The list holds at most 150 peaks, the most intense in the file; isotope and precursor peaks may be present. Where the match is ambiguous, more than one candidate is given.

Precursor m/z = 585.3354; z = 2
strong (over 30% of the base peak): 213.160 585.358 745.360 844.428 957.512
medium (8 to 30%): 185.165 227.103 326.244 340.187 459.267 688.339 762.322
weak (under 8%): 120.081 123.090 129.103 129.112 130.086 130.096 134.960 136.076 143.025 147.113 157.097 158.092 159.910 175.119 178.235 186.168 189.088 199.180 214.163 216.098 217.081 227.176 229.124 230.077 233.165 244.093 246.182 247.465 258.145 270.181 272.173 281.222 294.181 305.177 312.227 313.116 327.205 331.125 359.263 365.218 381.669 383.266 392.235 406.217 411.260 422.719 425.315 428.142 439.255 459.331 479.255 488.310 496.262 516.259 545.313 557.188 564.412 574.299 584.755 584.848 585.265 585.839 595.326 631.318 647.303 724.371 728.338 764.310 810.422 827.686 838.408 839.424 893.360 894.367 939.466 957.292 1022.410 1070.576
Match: VLIVGGGDGGVAR
Confidence: 0.99
PTMs: none | Chemical formula: C50H88N16O16 | Theoretical neutral mass: 1168.6564 Da | Matched intensity: 61% | Backbone bonds with an ion: 8 of 12 | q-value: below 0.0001
Ion assignments:
| m/z | ion |
|---|---|
| 129.103 | internal VG-CO |
| 157.097 | internal VG |
| 158.092 | y1-NH3 |
| 175.119 | y1 |
| 185.165 | a2 |
| 186.168 | a2 13C |
| 199.180 | internal LI-CO |
| 213.160 | b2 |
| 214.163 | b2 13C |
| 227.176 | internal LI |
| 230.077 | internal GGD |
| 270.181 | internal IVG |
| 326.244 | b3 |
| 327.205 | internal IVGG |
| 383.266 | internal LIVG |
| 422.719 | y10 2+ |
| 425.315 | b4 |
| 459.267 | y5 |
| 479.255 | y11 2+ |
| 574.299 | y6 |
| 631.318 | y7 |
| 688.339 | y8 |
| 728.338 | y9-NH3 |
| 745.360 | y9 |
| 844.428 | y10 |
| 957.512 | y11 |

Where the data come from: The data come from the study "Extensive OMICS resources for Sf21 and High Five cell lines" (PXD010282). The study covers Spodoptera frugiperda and Trichoplusia ni. The sample: strain: High Five; material: cells; extract: tryptic peptides, high pH reversed-phase prefractionated; method: MaxQuant Andromeda peak list, HCD FTMS. The digest was prepared with trypsin. Note that fragments of known charge are reported as if singly charged.